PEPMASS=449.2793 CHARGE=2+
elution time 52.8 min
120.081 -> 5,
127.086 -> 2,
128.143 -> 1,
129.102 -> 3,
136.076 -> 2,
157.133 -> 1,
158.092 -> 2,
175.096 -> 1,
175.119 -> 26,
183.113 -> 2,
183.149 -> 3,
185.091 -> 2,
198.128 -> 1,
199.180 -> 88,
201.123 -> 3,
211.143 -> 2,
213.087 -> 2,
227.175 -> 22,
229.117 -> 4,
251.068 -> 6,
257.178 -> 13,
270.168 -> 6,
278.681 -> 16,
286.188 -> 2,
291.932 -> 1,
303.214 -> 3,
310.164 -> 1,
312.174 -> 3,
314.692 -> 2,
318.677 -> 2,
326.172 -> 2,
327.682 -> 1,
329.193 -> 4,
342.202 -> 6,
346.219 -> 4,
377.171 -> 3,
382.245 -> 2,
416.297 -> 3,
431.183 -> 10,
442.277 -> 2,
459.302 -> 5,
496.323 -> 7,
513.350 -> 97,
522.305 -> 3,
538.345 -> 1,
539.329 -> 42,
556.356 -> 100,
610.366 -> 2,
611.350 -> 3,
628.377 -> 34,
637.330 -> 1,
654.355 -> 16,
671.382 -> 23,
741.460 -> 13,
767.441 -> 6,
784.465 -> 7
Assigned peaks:
ion	m/z
y1-NH3	158.092
y1	175.119
int(PL-CO)	183.149
int(DP-CO)	185.091
a2	199.180
int(LD-CO)	201.123
int(PL)	211.143
int(DP)	213.087
b2	227.175
int(LD)	229.117
y4-NH3++	270.168
y4++	278.681
int(LDP)	326.172
y5-NH3++	327.682
y2-NH3	329.193
b3	342.202
y2	346.219
int(PLK[+43.0058])	382.245
y3-NH3	442.277
y3	459.302
y4-H2O	538.345
y4-NH3	539.329
y4	556.356
y5-NH3	654.355
y5	671.382
y6-NH3	767.441
y6	784.465
Top candidate: ILDPLK[+43.0058]R, high, 90%
Formula: C40H72N12O11 | Error: -0.3 ppm | Matched intensity: 64% | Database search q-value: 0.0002 | Protein: 5'-3' exoribonuclease 1 (PTSG_06722, F2UEL5) | Species: Salpingoeca rosetta

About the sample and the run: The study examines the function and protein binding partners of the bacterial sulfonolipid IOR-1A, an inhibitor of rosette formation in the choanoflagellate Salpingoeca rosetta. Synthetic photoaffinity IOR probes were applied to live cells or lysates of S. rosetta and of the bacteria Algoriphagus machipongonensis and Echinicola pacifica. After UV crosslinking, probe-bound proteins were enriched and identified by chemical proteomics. Proteolysis: trypsin.